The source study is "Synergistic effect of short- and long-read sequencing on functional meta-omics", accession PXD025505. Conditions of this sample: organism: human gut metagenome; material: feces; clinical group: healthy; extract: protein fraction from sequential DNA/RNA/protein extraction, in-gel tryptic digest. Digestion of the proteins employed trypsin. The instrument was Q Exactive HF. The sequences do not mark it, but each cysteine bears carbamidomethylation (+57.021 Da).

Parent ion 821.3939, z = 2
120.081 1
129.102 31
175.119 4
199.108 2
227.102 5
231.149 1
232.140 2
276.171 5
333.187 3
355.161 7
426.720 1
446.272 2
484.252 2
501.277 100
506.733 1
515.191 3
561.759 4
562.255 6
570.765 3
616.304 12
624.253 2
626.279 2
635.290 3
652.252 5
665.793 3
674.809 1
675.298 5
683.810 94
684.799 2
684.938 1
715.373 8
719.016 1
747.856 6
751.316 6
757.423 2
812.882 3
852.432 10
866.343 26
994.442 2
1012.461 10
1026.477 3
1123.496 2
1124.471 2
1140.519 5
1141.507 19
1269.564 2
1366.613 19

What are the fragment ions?
175.119,y1 +R
232.140,y2 +G
333.187,y3 +T
501.277,y5 +PA
616.304,y6 +D
715.373,y7 +V
852.432,y8 +H
426.720,y8^2+
1012.461,y9 +C
506.733,y9^2+
1140.519,y10 +Q
570.765,y10^2+
1269.564,y11 +E
635.290,y11^2+
1366.613,y12 +P
683.810,y12^2+
747.856,y13^2+ +K
276.171,b2 +FK
1026.477,b8
1141.507,b9 +D
994.442,y9-H2O
561.759,y10-H2O^2+
626.279,y11-H2O^2+
674.809,y12-H2O^2+
675.298,y12-NH3^2+
484.252,b4-H2O
1123.496,b9-H2O
1124.471,b9-NH3
562.255,b9-H2O^2+
812.882,p-NH3^2+
199.108,int PE-CO
227.102,int PE
355.161,int PEQ
515.191,int PEQC
652.252,int PEQCH
751.316,int PEQCHV
120.081,Imm-F

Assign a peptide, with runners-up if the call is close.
{"FKPEQCHVDPATGR": "99%"}

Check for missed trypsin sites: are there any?
None present.

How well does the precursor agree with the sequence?
The mass error is +0.2 ppm, as the calculated m/z is 821.3937.

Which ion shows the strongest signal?
The peak at m/z 501.277 comes from y5, that is, the last 5 residues (PATGR), charge 1+.

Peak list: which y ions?
y1, y2, y3, y5, y6, y7, y8, y9, y10, y11, y12 and y13.